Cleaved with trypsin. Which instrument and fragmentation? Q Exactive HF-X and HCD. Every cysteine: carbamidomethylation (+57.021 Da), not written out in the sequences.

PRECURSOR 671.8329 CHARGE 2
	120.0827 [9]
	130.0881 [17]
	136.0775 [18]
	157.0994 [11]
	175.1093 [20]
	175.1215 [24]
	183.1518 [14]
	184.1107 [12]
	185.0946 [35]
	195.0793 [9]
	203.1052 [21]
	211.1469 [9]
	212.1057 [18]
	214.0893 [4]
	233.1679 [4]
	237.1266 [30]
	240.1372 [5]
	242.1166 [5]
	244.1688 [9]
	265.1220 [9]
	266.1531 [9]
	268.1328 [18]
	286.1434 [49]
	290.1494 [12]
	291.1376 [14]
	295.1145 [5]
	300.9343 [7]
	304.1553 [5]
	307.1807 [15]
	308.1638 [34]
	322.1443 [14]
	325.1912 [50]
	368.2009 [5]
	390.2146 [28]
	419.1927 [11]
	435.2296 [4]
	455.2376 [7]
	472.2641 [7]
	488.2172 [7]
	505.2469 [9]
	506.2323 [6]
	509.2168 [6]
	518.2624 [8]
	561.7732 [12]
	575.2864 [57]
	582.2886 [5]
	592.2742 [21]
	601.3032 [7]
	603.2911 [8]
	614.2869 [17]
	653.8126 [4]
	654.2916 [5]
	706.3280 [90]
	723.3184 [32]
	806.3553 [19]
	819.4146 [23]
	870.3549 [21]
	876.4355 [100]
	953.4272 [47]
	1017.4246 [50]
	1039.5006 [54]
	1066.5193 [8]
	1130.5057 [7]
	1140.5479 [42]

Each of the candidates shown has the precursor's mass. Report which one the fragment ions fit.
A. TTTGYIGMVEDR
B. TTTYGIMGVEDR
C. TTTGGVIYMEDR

TTTYGIMGVEDR, listed as B.

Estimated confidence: 0.90
Marked peaks: imm Y at 136.0775 | internal-GV at 157.0994 | a2 at 175.1093 | y1 at 175.1215 | b2-18 at 185.0946 | b2 at 203.1052 | internal-TY-28 at 237.1266 | internal-TY at 265.1220 | b3-18 at 286.1434 | y2 at 290.1494 | b3 at 304.1553 | internal-TYG at 322.1443 | y3 at 419.1927 | internal-TYGI at 435.2296 | b5-18 at 506.2323 | y4 at 518.2624 | y10-18^2+ at 561.7732 | y5 at 575.2864 | y6 at 706.3280 | y7 at 819.4146 | y8 at 876.4355 | y9 at 1039.5006 | y10 at 1140.5479